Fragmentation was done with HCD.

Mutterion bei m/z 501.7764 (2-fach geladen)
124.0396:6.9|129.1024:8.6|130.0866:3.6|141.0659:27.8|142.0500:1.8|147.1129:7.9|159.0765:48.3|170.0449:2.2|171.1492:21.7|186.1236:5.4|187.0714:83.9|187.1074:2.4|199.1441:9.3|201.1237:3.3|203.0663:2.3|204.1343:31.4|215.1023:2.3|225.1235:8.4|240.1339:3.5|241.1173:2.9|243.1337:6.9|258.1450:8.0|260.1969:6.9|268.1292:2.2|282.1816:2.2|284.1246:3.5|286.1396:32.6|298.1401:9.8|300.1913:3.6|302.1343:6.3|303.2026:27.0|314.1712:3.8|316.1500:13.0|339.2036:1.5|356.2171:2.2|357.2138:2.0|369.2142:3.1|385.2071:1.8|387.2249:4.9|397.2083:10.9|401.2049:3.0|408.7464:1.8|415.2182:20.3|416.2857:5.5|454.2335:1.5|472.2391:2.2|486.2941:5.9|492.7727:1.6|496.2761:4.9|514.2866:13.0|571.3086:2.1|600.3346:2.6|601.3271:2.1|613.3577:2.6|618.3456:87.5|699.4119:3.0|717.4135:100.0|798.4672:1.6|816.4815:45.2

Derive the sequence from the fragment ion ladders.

Since the precursor at m/z 501.7764 has charge 2+, its neutral mass is 1001.538 Da.

The y series goes from the C-terminus, and its starting value is water plus a proton (19.018):
y1 147.1129: +128.0951 = K
y2 204.1343: +57.0214 = G
y3 303.2026: +99.0683 = V
y4 416.2857: +113.0831 = L/I
y6 618.3456: +202.0599 = perhaps A + M, or D + S (order unknown)
y7 717.4135: +99.0679 = V
y8 816.4815: +99.0680 = V
Final y -> MH+: 186.06 = perhaps W, or A + D, or E + G (order unknown)

b-ion series, N-terminus onward, starting at 1.007 (a proton):
b ion 187.0714: +186.0641 = perhaps W, or A + D, or E + G (order unknown)
b ion 286.1396: +99.0682 = V
b ion 385.2071: +99.0675 = V

Putting the steps together: <gap 186.0641>VV<gap 202.0599>LVGK. This is not a full sequence. Leu and Ile weigh the same, so both are written L.

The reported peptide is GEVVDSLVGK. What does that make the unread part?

186.0641 Da is GE, whose residues add up to 186.064.
202.0599 Da is DS, whose residues add up to 202.059.
The peptide's calculated mass is 1001.539 Da.

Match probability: 99%
Ion assignments: y1-H2O = 129.1024 | y1-NH3 = 130.0866 | y1 = 147.1129 | a2 = 159.0765 | internal VV-CO = 171.1492 | y2-H2O = 186.1236 | b2 = 187.0714 | y2-NH3 = 187.1074 | internal VV = 199.1441 | internal SL = 201.1237 | internal DS = 203.0663 | y2 = 204.1343 | internal VD = 215.1023 | a3 = 258.1450 | b3-H2O = 268.1292 | internal SLV-H2O = 282.1816 | internal VDS-H2O = 284.1246 | b3 = 286.1396 | internal DSL-H2O = 298.1401 | internal SLV = 300.1913 | internal VDS = 302.1343 | y3 = 303.2026 | internal VVD = 314.1712 | internal DSL = 316.1500 | a4 = 357.2138 | b4 = 385.2071 | internal VVDS = 401.2049 | y8²⁺ = 408.7464 | internal VDSL = 415.2182 | y4 = 416.2857 | y5-NH3 = 486.2941 | precursor-H2O²⁺ = 492.7727 | y6-H2O = 600.3346 | y6 = 618.3456 | y7 = 717.4135 | y8-H2O = 798.4672 | y8 = 816.4815